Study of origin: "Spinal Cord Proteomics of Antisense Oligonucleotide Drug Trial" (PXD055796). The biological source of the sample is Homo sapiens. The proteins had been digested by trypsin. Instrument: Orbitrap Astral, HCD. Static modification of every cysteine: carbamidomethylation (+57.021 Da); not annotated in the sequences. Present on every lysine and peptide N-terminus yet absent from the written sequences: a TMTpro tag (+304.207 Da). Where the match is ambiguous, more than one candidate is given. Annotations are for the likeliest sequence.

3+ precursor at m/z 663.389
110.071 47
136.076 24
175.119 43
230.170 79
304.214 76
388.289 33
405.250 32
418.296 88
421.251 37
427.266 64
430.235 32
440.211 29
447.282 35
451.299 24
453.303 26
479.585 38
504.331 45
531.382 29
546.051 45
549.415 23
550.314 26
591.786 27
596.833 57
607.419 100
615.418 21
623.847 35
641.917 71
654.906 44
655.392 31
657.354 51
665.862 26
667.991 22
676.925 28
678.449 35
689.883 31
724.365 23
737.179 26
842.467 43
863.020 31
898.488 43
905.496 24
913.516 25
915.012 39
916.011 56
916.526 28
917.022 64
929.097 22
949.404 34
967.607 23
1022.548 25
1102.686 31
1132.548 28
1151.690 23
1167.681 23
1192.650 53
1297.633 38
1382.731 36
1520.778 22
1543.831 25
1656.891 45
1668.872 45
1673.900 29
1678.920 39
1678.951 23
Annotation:
- y1 +R, 175.119
- y2 +K, 607.419
- y2^2, 304.214
- y6, 1022.548
- y8 +GI, 1192.650
- y8^2, 596.833
- b1 +L, 418.296
- b2 +L, 531.382
- b5^2 +QHG, 427.266
- b8 +INA, 1151.690
- Imm-H, 110.071
Rank 1: LLQHGINADDKR
Confidence: high
Next best: -
Mods: only the fixed ones; Molecular formula: C74[13C]14H148N22[15N]4O25; Calculated mass: 1987.1460 Da; Backbone bonds with an ion: 8 of 11; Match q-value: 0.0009; From protein: Importin-9 (IPO9, Q96P70); Species: Homo sapiens